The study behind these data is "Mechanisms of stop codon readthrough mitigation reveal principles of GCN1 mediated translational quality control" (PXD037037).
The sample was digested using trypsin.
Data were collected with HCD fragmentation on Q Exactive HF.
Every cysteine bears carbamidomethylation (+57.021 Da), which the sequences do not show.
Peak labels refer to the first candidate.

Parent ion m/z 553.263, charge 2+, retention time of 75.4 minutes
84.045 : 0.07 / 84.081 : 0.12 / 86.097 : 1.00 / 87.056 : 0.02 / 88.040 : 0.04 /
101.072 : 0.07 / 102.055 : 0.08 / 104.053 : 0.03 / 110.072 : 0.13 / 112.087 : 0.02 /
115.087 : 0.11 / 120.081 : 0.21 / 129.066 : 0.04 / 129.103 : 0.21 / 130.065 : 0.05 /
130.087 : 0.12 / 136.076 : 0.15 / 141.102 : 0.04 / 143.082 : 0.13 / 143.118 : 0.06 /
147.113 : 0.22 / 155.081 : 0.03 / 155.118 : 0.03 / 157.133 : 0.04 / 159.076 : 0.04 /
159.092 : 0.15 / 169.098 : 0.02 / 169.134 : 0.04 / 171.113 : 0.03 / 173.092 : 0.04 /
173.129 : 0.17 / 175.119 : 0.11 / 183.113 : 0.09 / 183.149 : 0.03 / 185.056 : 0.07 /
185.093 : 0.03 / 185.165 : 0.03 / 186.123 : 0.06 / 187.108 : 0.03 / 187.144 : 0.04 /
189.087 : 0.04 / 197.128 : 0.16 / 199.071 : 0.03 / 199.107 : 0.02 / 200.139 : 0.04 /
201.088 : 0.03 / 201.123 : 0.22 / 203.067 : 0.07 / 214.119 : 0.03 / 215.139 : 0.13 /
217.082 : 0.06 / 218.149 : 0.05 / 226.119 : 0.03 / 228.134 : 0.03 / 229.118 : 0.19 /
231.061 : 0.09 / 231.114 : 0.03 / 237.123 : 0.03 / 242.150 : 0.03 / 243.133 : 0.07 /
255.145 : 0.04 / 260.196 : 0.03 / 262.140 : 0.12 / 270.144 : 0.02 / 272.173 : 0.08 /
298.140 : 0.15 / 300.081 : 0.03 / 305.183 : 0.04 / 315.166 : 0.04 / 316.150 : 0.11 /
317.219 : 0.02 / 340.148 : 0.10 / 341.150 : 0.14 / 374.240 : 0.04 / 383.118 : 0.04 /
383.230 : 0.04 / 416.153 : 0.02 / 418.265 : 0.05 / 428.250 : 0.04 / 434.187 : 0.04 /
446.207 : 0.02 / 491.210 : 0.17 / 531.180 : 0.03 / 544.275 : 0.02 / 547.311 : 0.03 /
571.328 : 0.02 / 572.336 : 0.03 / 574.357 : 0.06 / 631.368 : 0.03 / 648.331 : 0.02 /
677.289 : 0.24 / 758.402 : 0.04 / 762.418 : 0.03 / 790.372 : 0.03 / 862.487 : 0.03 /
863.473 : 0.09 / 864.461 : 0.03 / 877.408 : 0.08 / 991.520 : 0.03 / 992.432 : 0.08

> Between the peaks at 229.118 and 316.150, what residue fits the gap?
Subtraction gives 87.032, which matches the residue mass of serine (S) (87.032).

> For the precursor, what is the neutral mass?
The calculation (m/z − 1.00728) × 2 returns 1104.511 Da.

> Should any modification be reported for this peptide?
Modifications to report: none.

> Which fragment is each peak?
147.11 is y_1 | 262.14 is y_2 | 434.19 is y_4 | 491.21 is y_5 | 677.29 is y_6 | 790.37 is y_7 | 877.41 is y_8 | 992.43 is y_9 | 229.12 is b_2 | 316.15 is b_3 | 129.10 is y_1-H2O | 130.09 is y_1-NH3 | 298.14 is b_3-H2O | 201.12 is a_2 | 416.15 is int WGGD | 84.08 is K-NH3 immonium | 86.10 is L/I immonium | 88.04 is D immonium | 159.09 is W immonium

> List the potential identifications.
IDSIWGGDDK
Match probability: 99%

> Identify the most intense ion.
The signal at m/z 86.097 is annotated L/I immonium: the immonium ion of leucine or isoleucine.

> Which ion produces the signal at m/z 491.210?
Identity of m/z 491.210: y_5 - the last 5 residues (GGDDK), charge 1+.